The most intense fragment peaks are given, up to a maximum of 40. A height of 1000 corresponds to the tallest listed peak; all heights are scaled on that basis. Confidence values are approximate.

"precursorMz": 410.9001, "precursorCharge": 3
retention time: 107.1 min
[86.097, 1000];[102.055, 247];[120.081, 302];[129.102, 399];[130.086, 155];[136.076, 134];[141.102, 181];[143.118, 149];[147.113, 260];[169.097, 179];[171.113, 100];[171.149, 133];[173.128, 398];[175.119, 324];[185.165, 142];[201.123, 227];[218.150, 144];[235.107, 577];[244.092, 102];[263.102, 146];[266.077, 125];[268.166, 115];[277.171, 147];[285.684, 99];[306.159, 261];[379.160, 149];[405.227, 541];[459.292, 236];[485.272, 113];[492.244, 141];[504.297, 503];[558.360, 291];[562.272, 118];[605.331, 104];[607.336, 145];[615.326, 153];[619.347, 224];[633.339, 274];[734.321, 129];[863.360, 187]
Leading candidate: LKDQLEVVMR 99%
Chemical formula: C53H95N15O16S
Mass error: -1.4 ppm
Explained intensity: 37%
Backbone bonds with an ion: 6 of 9
Observed mass: 1229.678 Da
Peaks accounted for: 175.119 (y1 +R) | 306.159 (y2 +M) | 405.227 (y3 +V) | 504.297 (y4 +V) | 633.339 (y5 +E) | 485.272 (b4) | 615.326 (y5-18) | 86.097 (imm. L/I) | 102.055 (imm. E)

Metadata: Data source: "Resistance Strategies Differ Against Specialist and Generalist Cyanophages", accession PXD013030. Recorded for this sample: organism: Synechococcus; treatment: uninfected. Enzymatic digestion was performed using trypsin. Instrument used: Q Exactive. Fragmentation used: HCD.